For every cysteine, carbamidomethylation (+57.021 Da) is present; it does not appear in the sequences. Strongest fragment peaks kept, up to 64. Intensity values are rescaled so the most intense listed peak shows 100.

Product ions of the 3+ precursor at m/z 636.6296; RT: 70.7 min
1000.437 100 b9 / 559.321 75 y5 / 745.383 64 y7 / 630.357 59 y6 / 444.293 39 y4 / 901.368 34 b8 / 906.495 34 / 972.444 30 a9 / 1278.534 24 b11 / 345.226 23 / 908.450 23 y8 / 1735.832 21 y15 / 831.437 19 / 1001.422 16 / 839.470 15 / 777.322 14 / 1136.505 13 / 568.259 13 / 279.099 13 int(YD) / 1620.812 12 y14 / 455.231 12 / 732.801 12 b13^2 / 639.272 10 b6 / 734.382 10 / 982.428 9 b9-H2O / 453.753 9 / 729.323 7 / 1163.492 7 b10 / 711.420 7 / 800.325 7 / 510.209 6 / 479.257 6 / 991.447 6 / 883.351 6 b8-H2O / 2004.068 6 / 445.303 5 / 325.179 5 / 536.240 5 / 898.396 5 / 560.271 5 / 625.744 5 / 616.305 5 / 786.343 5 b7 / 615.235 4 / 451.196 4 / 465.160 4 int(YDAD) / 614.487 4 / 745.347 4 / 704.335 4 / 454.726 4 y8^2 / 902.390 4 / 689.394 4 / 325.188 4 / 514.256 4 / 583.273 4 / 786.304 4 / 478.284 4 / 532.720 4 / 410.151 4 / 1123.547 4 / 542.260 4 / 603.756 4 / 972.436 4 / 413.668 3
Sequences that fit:
* GDDTIHFDVYDADLVGR (prob. 0.98)
Modified residues: none; Formula: C83H122N22O30; Theoretical neutral mass: 1906.8697 Da; Protein: C2 domain-containing protein (XAT740_LOCUS10401, A0A814CUU1); Residues: 63-79; Precursor neutral mass: 1906.867 Da; Order not shown by the fragments: G1-D2, T4-H6, L14-R17

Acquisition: Sampled organism(s): Adineta vaga. Experimental condition: material: whole animal soluble protein extract. The proteins underwent trypsin digestion. Acquisition was done on timsTOF Pro.